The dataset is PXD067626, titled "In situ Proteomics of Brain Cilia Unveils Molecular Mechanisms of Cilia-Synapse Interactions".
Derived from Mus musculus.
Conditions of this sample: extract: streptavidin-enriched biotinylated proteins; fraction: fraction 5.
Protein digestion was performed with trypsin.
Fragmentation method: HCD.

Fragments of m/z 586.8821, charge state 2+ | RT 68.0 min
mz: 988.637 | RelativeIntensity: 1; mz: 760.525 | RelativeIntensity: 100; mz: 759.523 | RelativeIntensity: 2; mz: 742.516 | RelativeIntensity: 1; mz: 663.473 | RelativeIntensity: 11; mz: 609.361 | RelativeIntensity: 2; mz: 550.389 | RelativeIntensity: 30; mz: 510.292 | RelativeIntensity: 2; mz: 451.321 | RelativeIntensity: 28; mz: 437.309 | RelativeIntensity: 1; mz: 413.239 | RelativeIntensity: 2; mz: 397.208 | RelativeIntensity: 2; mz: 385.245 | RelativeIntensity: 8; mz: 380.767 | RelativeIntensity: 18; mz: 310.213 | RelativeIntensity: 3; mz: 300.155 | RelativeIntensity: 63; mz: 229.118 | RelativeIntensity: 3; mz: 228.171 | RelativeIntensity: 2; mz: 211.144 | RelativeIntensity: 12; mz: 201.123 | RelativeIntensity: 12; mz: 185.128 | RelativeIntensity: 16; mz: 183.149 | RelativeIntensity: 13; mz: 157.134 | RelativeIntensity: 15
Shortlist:
  ALDIPLVK[TMTpro] 99%
PTMs: a TMTpro tag on K8; Chemical formula: C49[13C]7H98N10[15N]2O14; Precursor mass error: -0.4 ppm; Intensity explained: 98%; Bond coverage: 6 of 7; Order taken from the database: A1-L2
Marked peaks: 451.321: y1+ | 550.389: y2+ | 663.473: y3+ | 760.525: y4+ | 380.767: y4++ | 437.309: y5++ | 988.637: y6+ | 185.128: b2+ | 300.155: b3+ | 413.239: b4+ | 510.292: b5+ | 742.516: y4-H2O+ | 157.134: a2+ | 385.245: a4+ | 183.149: internal IP-CO | 201.123: internal LD-CO | 211.144: internal IP | 229.118: internal LD | 310.213: internal PLV